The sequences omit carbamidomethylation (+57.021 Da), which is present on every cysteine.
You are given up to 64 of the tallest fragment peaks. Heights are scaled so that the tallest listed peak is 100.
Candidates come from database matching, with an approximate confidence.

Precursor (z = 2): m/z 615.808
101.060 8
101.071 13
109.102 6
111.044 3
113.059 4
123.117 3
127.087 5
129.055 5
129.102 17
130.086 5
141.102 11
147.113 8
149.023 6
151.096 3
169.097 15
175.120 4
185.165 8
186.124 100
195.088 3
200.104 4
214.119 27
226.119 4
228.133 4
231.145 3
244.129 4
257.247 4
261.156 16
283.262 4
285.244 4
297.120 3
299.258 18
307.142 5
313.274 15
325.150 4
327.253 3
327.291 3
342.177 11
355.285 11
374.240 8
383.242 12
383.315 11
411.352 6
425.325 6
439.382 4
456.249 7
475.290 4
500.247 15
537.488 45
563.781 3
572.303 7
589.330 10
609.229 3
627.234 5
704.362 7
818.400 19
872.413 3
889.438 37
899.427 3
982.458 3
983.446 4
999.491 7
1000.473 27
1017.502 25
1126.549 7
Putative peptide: NVQANDNTLNK (high)
Modified residues: none | Elemental formula: C49H83N17O20 | Explained intensity: 58% | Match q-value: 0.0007 | Species: Burkholderia thailandensis | Measured neutral mass: 1229.601 Da | Order not fixed by the main ion series: N1-V2
Peak annotations:
mz,ion
147.113,y1+
261.156,y2+
374.240,y3+
475.290,y4+
589.330,y5+
704.362,y6+
818.400,y7+
889.438,y8+
1017.502,y9+
214.119,b2+
342.177,b3+
129.102,y1-H2O+
130.086,y1-NH3+
244.129,y2-NH3+
572.303,y5-NH3+
872.413,y8-NH3+
999.491,y9-H2O+
1000.473,y9-NH3+
500.247,y9-H2O++
325.150,b3-NH3+
186.124,a2+
200.104,int. QA
228.133,int. VQ
101.071,immonium Q

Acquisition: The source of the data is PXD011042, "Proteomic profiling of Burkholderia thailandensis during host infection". Species listed for the study: Homo sapiens and Burkholderia thailandensis. The study applies BONCAT labelling (azidonorleucine incorporated through an engineered methionyl-tRNA synthetase, then biotin click chemistry and streptavidin enrichment) to Burkholderia thailandensis. It profiles the bacterial proteome during infection of A549 human lung epithelial cells and compares it with bacterial monoculture in LB. Input lysates and enriched eluates were analysed, with three biological replicates per condition for the quantitative comparison. Conditions of this sample: extract: total lysate (input); fraction: gel band 9. Enzymatic digestion was performed using trypsin. MS/MS acquired on Q Exactive.